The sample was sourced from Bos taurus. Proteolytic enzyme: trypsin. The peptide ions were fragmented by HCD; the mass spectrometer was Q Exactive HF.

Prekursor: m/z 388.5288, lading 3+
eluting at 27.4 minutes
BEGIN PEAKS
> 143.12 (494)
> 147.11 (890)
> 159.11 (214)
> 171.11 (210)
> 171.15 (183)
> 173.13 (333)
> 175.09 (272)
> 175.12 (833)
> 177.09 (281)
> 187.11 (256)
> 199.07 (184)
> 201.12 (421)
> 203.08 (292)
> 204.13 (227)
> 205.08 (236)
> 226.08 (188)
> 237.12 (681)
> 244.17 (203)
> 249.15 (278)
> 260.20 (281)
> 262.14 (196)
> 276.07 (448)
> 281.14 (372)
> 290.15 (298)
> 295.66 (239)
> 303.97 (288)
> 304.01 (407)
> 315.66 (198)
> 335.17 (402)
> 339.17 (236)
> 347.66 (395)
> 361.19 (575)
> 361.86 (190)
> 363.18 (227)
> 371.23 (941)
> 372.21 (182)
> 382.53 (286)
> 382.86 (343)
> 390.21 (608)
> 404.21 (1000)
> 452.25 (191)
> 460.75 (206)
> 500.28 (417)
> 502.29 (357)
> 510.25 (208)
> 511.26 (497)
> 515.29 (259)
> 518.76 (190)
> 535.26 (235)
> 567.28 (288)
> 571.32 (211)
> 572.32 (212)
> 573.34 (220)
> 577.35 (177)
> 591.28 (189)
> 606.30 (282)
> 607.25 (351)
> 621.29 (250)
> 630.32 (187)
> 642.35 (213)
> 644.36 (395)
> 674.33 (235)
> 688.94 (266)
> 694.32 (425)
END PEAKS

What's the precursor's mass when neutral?
Multiplying (m/z − 1.00728) by 3 gives a neutral mass of 1162.565 Da.

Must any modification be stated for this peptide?
Yes. On the peptide: oxidation on M7.

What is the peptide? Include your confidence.
1. QDILDEM[+15.9949]RK (very strong)

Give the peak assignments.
{"y1": 147.11, "b2-H2O": 226.08, "y4-H2O(2+)": 281.14, "y4(2+)": 290.15, "y5-CH4SO(2+)": 315.66, "b3-H2O": 339.17, "y5(2+)": 347.66, "p-H2O(3+)": 382.53, "p-NH3(3+)": 382.86, "y6(2+)": 404.21, "b4-H2O": 452.25, "y7(2+)": 460.75, "y4-CH4SO": 515.29, "b5-H2O": 567.28, "y5-CH4SO": 630.32, "y5": 694.32}

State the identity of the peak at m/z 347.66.
The ion y5(2+) gives the peak at m/z 347.66; it corresponds to the last 5 residues (DEMRK), charge 2+.

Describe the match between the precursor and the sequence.
Since the calculated m/z is 388.5290, the error works out to -0.6 ppm.

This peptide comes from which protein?
Protein enabled homolog (ENAH, F1N214), residues 766 to 774.

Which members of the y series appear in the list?
y1, y4, y5, y6 and y7.